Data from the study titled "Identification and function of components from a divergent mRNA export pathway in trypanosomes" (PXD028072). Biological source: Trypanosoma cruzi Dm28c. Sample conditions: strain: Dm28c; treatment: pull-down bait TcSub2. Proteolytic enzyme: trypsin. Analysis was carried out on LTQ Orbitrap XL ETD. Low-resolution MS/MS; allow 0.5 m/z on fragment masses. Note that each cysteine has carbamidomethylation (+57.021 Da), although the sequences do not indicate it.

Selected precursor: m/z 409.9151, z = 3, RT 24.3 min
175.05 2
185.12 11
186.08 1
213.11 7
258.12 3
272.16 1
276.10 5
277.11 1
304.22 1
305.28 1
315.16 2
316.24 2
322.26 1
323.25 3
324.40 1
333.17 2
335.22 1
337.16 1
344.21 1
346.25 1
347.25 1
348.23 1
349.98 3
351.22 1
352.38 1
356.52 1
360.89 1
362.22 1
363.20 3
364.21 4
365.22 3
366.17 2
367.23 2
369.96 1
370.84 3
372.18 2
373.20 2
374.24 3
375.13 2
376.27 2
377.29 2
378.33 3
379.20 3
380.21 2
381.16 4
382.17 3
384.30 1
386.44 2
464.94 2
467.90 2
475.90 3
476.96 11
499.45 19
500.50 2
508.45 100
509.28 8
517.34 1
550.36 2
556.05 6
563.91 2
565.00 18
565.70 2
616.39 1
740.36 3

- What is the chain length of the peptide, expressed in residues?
  11 residues in total.

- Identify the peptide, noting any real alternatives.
  VISPALKKDEK
Assignment confidence: secure, 99%

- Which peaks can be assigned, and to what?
    276.10 y2
  464.94 y8++
  508.45 y9++
  565.00 y10++
  213.11 b2
  476.96 b9++
  258.12 y2-H2O
  499.45 y9-H2O++
  185.12 a2

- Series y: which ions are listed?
  y2, y8, y9 and y10.

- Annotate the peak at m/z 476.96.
  mz=476.96; ion=b9++; description=the first 9 residues (VISPALKKD), charge 2+